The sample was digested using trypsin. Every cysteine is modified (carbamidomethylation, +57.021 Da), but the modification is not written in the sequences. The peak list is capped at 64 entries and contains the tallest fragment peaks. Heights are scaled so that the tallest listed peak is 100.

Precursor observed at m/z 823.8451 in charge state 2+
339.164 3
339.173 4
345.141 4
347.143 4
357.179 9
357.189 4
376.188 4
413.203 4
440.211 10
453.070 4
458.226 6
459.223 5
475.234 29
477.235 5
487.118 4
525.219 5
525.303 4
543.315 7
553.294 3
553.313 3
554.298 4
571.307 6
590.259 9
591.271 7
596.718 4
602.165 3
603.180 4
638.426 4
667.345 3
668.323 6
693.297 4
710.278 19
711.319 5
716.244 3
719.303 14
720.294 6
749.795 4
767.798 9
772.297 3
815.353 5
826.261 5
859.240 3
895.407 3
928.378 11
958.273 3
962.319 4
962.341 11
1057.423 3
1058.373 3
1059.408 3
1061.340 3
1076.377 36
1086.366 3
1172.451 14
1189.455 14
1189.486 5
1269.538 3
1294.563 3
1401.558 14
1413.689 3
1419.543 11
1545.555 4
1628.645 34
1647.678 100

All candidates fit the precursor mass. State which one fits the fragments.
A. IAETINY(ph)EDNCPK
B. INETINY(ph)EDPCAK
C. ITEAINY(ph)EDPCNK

B

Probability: 99%
Matched peaks:
475.234 → y_4+
590.259 → y_5+
719.303 → y_6+
962.341 → y_7+
1076.377 → y_8+
1189.455 → y_9+
1419.543 → y_11+
710.278 → y_11++
357.179 → b_3+
458.226 → b_4+
571.307 → b_5+
928.378 → b_7+
1057.423 → b_8+
1172.451 → b_9+
1058.373 → y_8-H2O+
1401.558 → y_11-H2O+
339.164 → b_3-H2O+
440.211 → b_4-H2O+
553.294 → b_5-H2O+
667.345 → b_6-H2O+
668.323 → b_6-NH3+
543.315 → a_5+
345.141 → internal NET